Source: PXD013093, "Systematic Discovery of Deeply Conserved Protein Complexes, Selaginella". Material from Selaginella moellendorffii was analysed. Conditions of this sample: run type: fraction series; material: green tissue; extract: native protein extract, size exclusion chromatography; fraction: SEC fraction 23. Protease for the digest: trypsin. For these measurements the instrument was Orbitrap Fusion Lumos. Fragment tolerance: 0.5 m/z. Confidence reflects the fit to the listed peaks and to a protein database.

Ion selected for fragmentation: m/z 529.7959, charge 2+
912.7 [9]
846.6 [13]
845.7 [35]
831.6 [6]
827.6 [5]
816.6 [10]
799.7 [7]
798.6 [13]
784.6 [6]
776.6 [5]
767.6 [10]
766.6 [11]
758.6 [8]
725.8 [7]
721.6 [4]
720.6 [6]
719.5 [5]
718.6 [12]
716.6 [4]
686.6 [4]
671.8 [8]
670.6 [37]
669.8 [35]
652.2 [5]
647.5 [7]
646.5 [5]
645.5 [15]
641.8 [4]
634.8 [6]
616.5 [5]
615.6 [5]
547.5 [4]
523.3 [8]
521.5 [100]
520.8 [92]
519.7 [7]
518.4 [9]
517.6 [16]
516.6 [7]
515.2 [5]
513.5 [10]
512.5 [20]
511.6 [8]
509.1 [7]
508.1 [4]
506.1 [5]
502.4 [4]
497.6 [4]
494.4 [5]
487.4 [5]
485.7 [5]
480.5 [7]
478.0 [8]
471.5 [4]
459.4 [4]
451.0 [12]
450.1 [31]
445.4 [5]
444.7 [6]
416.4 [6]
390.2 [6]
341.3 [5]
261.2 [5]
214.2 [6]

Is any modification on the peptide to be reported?
Nope.

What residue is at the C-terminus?
That is lysine (K).

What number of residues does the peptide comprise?
It contains 9 residues.

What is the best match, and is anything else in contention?
VNSLQEIQK, 0.99

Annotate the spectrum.
480.5 = y8++; 517.6 = y4; 520.8 = p-H2O++; 645.5 = y5; 646.5 = y5 isotope; 758.6 = y6; 766.6 = b7-H2O; 784.6 = b7; 827.6 = y7-H2O; 845.7 = y7; 846.6 = y7 isotope; 912.7 = b8

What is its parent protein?
Nucleosome assembly protein (SELMODRAFT_443393, D8S0Z8), residues 33 to 41.

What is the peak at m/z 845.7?
At m/z 845.7 the ion is y7, which denotes the last 7 residues (SLQEIQK), charge 1+.

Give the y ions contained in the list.
y4, y5, y6, y7 and y8.